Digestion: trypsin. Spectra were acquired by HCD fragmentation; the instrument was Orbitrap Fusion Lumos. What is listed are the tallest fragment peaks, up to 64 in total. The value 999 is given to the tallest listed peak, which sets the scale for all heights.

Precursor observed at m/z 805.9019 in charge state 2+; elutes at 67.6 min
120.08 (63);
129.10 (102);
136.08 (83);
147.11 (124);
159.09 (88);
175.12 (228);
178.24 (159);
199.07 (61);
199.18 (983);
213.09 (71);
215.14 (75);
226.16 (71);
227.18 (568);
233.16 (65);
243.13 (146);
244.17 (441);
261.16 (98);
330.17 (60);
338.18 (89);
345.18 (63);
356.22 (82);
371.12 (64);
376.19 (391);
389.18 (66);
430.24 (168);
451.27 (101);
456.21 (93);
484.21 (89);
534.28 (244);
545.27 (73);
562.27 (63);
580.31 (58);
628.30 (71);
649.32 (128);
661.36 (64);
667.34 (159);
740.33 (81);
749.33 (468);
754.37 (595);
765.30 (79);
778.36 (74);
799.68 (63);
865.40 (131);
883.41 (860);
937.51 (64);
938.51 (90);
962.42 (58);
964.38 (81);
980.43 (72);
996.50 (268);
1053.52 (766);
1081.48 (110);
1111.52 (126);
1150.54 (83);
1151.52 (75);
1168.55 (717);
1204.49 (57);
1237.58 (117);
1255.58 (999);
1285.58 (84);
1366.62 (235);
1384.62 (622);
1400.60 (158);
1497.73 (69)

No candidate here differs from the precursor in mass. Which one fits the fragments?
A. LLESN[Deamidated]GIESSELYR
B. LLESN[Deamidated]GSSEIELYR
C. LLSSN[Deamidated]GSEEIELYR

Option: A; peptide: LLESN[Deamidated]GIESSELYR. Count the b and y ions that match: 15 for A, 13 for B and 7 for C.

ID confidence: very strong
Fragment ions: 136.08 [immonium Y], 175.12 [y1+], 199.18 [a2+], 215.14 [internal LE-CO], 227.18 [b2+], 243.13 [internal LE], 330.17 [internal LES], 338.18 [y2+], 356.22 [b3+], 451.27 [y3+], 580.31 [y4+], 628.30 [y11++], 667.34 [y5+], 754.37 [y6+], 865.40 [y7-H2O+], 883.41 [y7+], 996.50 [y8+], 1053.52 [y9+], 1150.54 [y10-H2O+], 1151.52 [y10-NH3+], 1168.55 [y10+], 1237.58 [y11-H2O+], 1255.58 [y11+], 1366.62 [y12-H2O+], 1384.62 [y12+]